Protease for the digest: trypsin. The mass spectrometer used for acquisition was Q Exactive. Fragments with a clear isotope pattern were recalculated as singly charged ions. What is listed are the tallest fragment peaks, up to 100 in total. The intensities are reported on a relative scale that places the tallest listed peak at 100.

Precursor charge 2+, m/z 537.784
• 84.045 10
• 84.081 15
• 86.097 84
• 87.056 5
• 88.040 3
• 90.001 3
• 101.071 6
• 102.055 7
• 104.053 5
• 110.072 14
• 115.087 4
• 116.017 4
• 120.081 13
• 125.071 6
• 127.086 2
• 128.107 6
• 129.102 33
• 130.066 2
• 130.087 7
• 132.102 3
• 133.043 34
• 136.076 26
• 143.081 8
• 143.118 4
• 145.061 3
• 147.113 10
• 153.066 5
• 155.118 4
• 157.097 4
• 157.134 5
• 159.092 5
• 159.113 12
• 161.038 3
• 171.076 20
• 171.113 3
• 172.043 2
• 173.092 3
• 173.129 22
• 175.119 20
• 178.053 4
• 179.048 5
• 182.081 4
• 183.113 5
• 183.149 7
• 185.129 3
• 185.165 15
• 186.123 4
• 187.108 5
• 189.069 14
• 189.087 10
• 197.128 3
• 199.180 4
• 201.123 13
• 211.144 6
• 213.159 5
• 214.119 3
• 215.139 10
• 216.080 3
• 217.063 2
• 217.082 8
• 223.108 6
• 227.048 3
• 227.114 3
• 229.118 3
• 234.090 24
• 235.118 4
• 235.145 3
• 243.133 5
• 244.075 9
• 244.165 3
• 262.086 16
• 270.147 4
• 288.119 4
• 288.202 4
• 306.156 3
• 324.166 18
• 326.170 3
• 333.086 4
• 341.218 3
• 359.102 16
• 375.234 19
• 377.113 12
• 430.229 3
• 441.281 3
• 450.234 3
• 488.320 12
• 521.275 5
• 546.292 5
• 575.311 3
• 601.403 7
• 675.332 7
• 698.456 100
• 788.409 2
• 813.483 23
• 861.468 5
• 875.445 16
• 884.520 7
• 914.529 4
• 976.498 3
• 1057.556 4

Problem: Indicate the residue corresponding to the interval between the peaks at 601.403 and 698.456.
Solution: The residue mass of proline (P) is 97.053, which matches the gap of 97.053.

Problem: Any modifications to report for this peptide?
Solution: Yes, it bears carbamidomethylation on C1.

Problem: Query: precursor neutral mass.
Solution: Taking the proton mass 1.00728 off the m/z and then multiplying by 2 gives 1073.553 Da.

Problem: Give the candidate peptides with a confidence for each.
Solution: C[Carbamidomethyl]TDPLITVR (0.99)

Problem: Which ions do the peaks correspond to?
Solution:
86.097  imm(L/I)
88.040  imm(D)
133.043  a1
173.129  internal TV-28
175.119  y1
183.113  internal TV-18
183.149  internal PL-28
189.087  internal TD-28
197.128  internal IT-18
201.123  internal TV
211.144  internal PL
215.139  internal IT
217.082  internal TD
234.090  a2
244.075  b2-18
262.086  b2
326.170  internal DPL
341.218  y6-17^2
359.102  b3-18
375.234  y3
377.113  b3
488.320  y4
601.403  y5
698.456  y6
813.483  y7
914.529  y8

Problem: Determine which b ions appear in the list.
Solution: b2 and b3.

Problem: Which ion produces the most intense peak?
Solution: The peak at m/z 698.456 is the ion y6, which here means the last 6 residues (PLITVR), charge 1+.